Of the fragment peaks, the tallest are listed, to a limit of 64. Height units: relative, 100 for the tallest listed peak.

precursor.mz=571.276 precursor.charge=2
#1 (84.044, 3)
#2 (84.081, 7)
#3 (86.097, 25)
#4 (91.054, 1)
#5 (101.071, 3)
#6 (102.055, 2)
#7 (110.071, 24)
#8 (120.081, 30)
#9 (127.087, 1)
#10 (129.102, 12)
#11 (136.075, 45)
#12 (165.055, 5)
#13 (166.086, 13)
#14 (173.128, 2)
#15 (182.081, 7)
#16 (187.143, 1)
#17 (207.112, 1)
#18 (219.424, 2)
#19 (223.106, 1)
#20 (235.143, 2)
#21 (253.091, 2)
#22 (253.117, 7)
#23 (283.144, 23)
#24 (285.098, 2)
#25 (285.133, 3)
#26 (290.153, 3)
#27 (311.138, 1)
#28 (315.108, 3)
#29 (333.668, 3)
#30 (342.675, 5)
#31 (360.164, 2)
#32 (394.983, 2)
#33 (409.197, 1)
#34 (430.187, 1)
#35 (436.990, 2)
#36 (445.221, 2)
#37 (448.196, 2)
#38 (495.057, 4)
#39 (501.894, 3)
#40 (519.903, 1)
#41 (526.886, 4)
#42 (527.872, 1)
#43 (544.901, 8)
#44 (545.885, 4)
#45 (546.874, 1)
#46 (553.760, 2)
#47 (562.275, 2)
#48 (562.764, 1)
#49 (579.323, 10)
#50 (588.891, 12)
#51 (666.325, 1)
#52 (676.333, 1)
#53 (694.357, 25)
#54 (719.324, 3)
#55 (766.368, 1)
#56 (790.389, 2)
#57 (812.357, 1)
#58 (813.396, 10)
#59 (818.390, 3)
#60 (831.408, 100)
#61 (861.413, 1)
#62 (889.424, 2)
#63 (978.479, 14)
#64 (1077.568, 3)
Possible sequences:
#1 YFHDRVASF, high, 99%
Formula: C54H72N14O14 | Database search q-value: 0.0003 | From protein: GATOR2 complex protein MIOS (MIOS, Q9NXC5) | Taxon: Homo sapiens | Measured neutral mass: 1140.537 Da
Fragment matches:
110.071 H immonium
120.081 F immonium
136.075 Y immonium
166.086 y1+
253.091 int HD
253.117 y2+
283.144 a2+
285.133 int FH
311.138 b2+
360.164 b5++
430.187 b3-H2O+
445.221 b7++
448.196 b3+
562.764 precursor-NH3++
579.323 y5+
676.333 y6-H2O+
694.357 y6+
719.324 b5+
813.396 y7-H2O+
818.390 b6+
831.408 y7+
889.424 b7+
978.479 y8+

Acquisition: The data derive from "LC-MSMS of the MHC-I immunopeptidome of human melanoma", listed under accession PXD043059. Sample organism: Homo sapiens. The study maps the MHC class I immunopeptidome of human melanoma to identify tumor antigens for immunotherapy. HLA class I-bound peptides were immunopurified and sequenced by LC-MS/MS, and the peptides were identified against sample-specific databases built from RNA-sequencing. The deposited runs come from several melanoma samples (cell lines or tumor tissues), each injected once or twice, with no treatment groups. Experimental condition: extract: MHC class I immunoprecipitated peptides. Data were acquired on peptides that had not been treated with a protease. Recorded on orbitrap.